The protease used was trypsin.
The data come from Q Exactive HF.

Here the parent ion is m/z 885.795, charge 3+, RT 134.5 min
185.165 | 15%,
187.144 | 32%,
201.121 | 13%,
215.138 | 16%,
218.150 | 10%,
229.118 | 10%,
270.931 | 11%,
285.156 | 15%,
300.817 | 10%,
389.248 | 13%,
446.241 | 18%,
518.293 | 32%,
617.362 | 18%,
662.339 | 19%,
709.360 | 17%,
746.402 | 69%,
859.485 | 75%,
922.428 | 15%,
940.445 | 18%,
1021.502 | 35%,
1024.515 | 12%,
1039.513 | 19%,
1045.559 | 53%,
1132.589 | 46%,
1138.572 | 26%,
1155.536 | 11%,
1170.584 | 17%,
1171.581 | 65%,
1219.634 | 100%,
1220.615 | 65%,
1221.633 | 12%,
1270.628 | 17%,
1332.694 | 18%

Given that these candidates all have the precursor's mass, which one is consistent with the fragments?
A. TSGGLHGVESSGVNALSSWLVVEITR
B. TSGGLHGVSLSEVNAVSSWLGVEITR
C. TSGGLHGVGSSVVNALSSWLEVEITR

C. Matched fragment ions of the b and y series: 4 for A, 4 for B and 14 for C.

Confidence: 99%
Marked peaks: y3 (389.25) | y4 (518.29) | y5 (617.36) | y6 (746.40) | y7 (859.49) | y8 (1045.56) | y9 (1132.59) | y10 (1219.63) | y11 (1332.69) | b8 (709.36) | b11 (940.45) | b12 (1039.51) | b13 (1138.57) | b15 2+ (662.34) | b11-H2O (922.43) | b12-H2O (1021.50) | internal IT-CO (187.14) | internal LS (201.12) | internal IT (215.14) | internal EV (229.12) | internal VNA (285.16)